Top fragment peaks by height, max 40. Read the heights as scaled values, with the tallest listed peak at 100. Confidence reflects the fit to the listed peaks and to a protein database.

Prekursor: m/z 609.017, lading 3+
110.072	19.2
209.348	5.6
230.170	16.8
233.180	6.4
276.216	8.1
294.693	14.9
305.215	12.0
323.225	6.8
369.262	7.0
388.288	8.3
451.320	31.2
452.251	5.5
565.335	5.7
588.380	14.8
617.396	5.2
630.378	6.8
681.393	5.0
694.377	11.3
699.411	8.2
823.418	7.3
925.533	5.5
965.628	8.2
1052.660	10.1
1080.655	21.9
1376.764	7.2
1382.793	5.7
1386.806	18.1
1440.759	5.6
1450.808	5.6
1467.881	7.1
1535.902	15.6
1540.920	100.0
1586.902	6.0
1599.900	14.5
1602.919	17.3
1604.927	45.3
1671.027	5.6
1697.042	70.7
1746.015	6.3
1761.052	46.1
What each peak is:
ion	m/z
y1	451.320
b1++	369.262
b3	965.628
b4	1080.655
y3-CH4SO	681.393
a4	1052.660
cleaved tag	305.215
Best match: [+304.2071]-K[+304.2071]VEDM[+15.9949]M[+15.9949]K[+304.2071] (good)
Modifications: a TMTpro tag on the N-terminus, a TMTpro tag on K1, oxidation on M5, oxidation on M6 and a TMTpro tag on K7
Formula: C60[13C]21H140N12[15N]6O23S2
Monoisotopic mass: 1824.0307 Da
Matched intensity: 15%
Observed mass: 1824.029 Da

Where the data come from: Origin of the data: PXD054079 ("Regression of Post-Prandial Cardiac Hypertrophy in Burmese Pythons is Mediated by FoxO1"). The biological source of the sample is Python bivittatus. The sample: material: heart ventricle tissue; mixed: pooled feeding timepoints (TMT multiplex). Cleavage enzyme: trypsin. The spectra were recorded on Q Exactive HF-X. Charge deconvolution was applied to those fragments whose charge was readable.